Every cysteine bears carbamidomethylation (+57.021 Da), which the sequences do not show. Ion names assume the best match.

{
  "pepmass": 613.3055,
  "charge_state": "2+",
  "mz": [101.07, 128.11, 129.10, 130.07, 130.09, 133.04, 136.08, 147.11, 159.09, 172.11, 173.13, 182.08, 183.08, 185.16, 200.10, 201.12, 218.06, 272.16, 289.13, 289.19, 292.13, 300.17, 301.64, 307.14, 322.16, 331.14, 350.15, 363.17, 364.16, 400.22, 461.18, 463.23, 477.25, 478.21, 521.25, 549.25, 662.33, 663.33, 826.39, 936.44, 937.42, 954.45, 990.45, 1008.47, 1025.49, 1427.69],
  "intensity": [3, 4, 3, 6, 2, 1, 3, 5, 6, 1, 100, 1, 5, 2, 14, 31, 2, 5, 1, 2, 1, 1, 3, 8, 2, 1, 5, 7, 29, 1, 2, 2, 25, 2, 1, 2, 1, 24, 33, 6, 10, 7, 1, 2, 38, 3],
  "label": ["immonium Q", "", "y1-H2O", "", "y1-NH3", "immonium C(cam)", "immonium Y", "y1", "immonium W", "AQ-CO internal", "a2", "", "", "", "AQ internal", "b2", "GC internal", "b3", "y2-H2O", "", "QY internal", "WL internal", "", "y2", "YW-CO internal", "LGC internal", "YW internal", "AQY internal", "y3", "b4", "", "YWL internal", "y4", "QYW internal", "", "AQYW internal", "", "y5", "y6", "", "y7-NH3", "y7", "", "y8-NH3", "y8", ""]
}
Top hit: SIAQYWLGCK
Reliability: very high
Modified residues: only the fixed ones
Error: +0.3 ppm
Bond coverage: 8 of 9
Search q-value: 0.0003
Measured neutral mass: 1224.596 Da

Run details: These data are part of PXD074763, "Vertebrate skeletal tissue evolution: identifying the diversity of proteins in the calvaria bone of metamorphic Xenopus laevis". The sample analysed here came from Xenopus laevis. Sample conditions: material: calvaria bone (frontoparietal); time: stage NF60 (metamorphic tadpole). Peptides were produced with trypsin as the protease. Recorded on Q Exactive HF-X. Where isotope peaks gave a fragment's charge, it was converted to its singly charged m/z.